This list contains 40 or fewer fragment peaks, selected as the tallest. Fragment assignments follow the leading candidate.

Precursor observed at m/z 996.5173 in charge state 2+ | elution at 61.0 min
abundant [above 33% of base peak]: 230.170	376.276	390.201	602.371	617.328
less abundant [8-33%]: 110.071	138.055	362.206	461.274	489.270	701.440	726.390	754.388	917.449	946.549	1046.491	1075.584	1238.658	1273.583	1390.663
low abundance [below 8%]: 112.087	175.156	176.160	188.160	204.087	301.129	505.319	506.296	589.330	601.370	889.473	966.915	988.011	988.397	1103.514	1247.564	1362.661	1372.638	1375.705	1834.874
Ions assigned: y1 +K(+229.16) 376.28, y2 +E 505.32, y3 +P 602.37, y4 +V 701.44, y7 +GST 946.55, y8 +E 1075.58, y9 +Y 1238.66, y10 +H 1375.71, b1 +(+229.16)-C(+57.02) 390.20, b2 +V 489.27, b3 +Q 617.33, b4 +H 754.39, b5 +Y 917.45, b6 +E 1046.49, b7 +G 1103.51, b10 +STV 1390.66, b9-H2O 1273.58, a1 362.21, a2 461.27, a3 589.33, a4 726.39, a10 1362.66, p-NH3²⁺ 988.01, internal HY 301.13, Imm-H 110.07, tag ion 230.17
First choice: (+229.16)-C(+57.02)VQHYEGSTVPEK(+229.16), probability 0.99
Modifications: a TMT 6/10/11-plex tag on the N-terminus, carbamidomethylation on C1 and a TMT 6/10/11-plex tag on K13
Calculated monoisotopic mass: 1991.0188 Da
Cleavages seen: 11 of 12

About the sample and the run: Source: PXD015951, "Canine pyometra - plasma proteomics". Source species: Canis lupus familiaris. Protease used: trypsin. Instrument of acquisition: Q Exactive Plus.